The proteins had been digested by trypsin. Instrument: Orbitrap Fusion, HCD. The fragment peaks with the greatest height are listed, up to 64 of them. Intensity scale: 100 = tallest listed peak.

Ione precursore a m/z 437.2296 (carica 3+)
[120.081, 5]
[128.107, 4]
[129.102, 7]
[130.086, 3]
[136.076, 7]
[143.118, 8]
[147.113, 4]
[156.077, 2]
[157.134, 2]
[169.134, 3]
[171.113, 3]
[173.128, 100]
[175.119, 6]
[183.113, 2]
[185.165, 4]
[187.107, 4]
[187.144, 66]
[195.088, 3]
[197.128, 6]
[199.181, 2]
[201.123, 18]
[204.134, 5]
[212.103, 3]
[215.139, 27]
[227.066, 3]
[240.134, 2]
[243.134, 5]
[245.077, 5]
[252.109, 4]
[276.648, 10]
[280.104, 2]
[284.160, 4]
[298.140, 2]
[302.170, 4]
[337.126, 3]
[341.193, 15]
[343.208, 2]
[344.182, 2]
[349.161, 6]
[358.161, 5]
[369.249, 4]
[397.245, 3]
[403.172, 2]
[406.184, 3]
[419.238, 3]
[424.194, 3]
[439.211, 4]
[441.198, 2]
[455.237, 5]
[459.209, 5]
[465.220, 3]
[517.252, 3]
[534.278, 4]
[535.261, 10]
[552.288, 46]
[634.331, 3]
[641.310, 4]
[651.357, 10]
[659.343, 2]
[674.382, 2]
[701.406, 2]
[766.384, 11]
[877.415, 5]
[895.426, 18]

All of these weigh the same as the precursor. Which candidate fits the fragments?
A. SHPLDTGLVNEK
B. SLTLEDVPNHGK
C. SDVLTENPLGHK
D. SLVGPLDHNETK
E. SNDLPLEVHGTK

B, that is, SLTLEDVPNHGK.

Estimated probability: 99%
Annotated peaks: 129.102: y1-H2O, 130.086: y1-NH3, 147.113: y1, 169.134: int. VP-CO, 173.128: a2, 183.113: b2-H2O, 187.107: y2-NH3, 187.144: int. LT-CO, 195.088: int. HG, 197.128: int. VP, 201.123: b2, 204.134: y2, 212.103: int. PN, 215.139: int. LT, 227.066: int. ED-H2O, 243.134: int. LE, 245.077: int. ED, 252.109: int. NH, 276.648: y5 2+, 284.160: b3-H2O, 302.170: b3, 341.193: y3, 344.182: int. TLE, 349.161: int. PNH, 358.161: int. LED, 397.245: b4-H2O, 406.184: int. PNHG, 439.211: y8-H2O 2+, 441.198: int. EDVP, 455.237: y4, 459.209: int. TLED, 535.261: y5-NH3, 552.288: y5, 634.331: y6-NH3, 641.310: b6-H2O, 651.357: y6, 766.384: y7, 877.415: y8-H2O, 895.426: y8